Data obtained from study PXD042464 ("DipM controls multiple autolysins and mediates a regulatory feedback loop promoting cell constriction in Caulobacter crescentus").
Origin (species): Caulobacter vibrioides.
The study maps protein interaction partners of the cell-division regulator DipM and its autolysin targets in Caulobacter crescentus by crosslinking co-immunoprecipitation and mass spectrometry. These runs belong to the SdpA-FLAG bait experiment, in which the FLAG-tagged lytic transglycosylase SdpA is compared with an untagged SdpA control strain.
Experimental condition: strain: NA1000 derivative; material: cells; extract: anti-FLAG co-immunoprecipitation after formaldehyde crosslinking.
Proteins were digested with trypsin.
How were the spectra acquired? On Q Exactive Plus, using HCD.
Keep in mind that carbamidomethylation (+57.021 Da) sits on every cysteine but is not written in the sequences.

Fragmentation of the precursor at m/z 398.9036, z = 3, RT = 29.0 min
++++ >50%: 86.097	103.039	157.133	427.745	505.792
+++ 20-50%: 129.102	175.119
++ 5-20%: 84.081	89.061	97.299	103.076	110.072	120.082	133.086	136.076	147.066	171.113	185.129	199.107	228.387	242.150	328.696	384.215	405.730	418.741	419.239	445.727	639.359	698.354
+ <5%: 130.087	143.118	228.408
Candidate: ALGVPTPDRLR (confidence 99%)
Theoretical neutral mass: 1193.6881 Da
Precursor mass error: +0.8 ppm
Matched intensity: 68%
Bonds covered: 5 of 10
Species: Caulobacter vibrioides
Order taken from the database: A1-L2, P5-T6, P7-L10
Fragment annotation: imm(L/I) = 86.10, internal-LG-CO = 143.12, a2 = 157.13, internal-LG = 171.11, y1 = 175.12, b2 = 185.13, internal-PT = 199.11, b3 = 242.15, y5++ = 328.70, y7-H2O++ = 418.74, y7-NH3++ = 419.24, y7++ = 427.75, y9++ = 505.79, y5-NH3 = 639.36